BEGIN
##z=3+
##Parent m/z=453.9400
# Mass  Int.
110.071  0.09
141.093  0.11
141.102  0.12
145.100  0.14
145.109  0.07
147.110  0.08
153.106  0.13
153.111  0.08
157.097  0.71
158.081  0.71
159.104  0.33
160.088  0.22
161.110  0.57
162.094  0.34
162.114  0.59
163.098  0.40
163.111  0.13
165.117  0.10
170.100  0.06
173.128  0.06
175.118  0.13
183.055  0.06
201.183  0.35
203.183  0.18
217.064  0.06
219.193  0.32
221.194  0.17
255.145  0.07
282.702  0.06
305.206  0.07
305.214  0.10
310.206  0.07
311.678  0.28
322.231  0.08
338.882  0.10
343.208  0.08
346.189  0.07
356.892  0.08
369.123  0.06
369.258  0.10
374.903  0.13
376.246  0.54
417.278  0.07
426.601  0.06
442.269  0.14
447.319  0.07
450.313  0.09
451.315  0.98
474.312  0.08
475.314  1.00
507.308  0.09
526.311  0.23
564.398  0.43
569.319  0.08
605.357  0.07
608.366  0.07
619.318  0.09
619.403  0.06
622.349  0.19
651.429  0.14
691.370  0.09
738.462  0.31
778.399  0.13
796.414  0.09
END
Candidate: [iTRAQ8plex]-AVM[Oxidation]SSLK[iTRAQ8plex]
Match confidence: very high
Could also be: none
Modifications: an iTRAQ 8-plex tag on the N-terminus, oxidation on M3 and an iTRAQ 8-plex tag on K7
Elemental formula: C45[13C]14H106N14[15N]2O17S
Monoisotopic mass: 1358.8053 Da
Residues whose order the peaks leave open: none
Assigned peaks:
282.702  y2++
305.214  cleaved tag
376.246  b1
447.319  a2
451.315  y1
475.314  b2
564.398  y2
622.349  b3
651.429  y3
691.370  b4-H2O
738.462  y4
778.399  b5-H2O
796.414  b5

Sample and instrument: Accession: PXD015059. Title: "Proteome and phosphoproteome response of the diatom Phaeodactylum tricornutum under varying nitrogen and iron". Source organism: Phaeodactylum tricornutum. Recorded for this sample: material: cells; fraction: fraction 4. Note that the instrument was LTQ Orbitrap Velos.